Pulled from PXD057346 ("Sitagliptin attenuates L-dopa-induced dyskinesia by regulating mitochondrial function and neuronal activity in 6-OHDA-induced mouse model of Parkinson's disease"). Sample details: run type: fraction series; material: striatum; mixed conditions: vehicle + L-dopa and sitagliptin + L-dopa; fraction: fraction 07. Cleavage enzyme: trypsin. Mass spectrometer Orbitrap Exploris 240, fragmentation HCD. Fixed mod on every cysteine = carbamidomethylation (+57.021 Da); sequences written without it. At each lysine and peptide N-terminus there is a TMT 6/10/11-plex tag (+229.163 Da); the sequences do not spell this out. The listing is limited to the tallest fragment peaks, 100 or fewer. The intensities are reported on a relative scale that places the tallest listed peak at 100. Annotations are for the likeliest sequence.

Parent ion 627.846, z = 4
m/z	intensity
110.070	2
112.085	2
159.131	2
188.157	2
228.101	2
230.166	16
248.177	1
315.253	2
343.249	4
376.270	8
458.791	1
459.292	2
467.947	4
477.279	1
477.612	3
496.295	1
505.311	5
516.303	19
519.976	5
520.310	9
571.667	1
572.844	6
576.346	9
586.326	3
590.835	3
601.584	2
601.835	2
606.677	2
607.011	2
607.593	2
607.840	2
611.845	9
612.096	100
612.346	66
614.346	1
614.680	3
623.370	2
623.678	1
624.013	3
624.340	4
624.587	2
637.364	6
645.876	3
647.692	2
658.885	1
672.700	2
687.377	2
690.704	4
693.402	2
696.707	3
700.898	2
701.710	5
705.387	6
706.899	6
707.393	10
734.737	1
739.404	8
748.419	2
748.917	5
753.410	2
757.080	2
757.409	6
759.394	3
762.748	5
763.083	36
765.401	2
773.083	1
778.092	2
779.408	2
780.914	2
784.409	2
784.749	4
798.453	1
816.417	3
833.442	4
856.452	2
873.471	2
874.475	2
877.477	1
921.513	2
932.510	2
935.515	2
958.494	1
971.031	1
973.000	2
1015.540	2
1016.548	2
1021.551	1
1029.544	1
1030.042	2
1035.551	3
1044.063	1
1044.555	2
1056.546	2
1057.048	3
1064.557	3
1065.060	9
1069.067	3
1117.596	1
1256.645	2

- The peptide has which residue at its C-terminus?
  K (lysine).

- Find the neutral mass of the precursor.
  2507.355 Da, where the mass equals 4 times (m/z − 1.00728).

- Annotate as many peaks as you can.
  y(1) (376.270), y(2) (505.311), y(3) (576.346), y(4) (705.387), y(5) (833.442), y(6) (932.510), b(1) (343.249), b(4)++ (458.791), b(5)++ (516.303), b(6)++ (572.844), b(7)++ (637.364), b(8)+++ (477.279), y(4)-H2O (687.377), y(5)-NH3 (816.417), y(7)-CH4SO (1015.540), b(8)-NH3++ (706.899), b(12)-NH3++ (958.494), a(1) (315.253), precursor-CH4SO++++ (611.845), immonium R-NH3 (112.085), intact tag (230.166), y(7)-CH4SO 13C (1016.548)

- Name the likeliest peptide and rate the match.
  LSKEDIERM(+15.99)VQEAEK
Certainty: 99%
Close rivals: -

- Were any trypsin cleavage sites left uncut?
  2, C-terminal to K3 and R8.

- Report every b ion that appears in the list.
  b1, b4, b5, b6, b7 and b8.

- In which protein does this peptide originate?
  Heat shock cognate 71 kDa protein (Hspa8, P63017), residues 510 to 524.